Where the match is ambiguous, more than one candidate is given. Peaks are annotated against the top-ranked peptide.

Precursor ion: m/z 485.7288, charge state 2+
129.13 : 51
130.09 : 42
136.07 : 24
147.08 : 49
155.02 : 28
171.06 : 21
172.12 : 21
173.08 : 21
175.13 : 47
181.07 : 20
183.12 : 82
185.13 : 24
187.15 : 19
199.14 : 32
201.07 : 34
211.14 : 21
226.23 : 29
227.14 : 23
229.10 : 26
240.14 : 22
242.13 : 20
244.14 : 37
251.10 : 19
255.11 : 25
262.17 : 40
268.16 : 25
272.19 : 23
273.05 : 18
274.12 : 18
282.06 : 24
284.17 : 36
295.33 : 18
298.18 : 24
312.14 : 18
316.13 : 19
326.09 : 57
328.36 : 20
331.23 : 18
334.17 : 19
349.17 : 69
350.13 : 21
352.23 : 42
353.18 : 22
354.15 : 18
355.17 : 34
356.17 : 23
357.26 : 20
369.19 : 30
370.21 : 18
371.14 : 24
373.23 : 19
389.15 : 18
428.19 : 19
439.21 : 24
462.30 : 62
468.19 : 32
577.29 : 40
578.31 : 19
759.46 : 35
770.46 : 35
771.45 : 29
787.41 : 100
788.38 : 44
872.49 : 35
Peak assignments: 147.08 (y1) | 262.17 (y2) | 349.17 (y3) | 462.30 (y4) | 577.29 (y5) | 129.13 (y1-H2O) | 759.46 (y7-H3PO4) | 183.12 (b2-H3PO4) | 350.13 (y3 13C) | 578.31 (y5 13C)
Candidate: LS(+79.97)IDLSDK (99%)
PTMs: phosphorylation on S2; Intensity explained: 24%; Source protein: Protein unc-13 homolog C (Unc13c, Q8K0T7); Residues: 779-786; Protein's organism: Mus musculus

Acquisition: Source organism: Mus musculus. Which instrument? Orbitrap Fusion Lumos. Expect fragment mass errors of up to 0.5 m/z.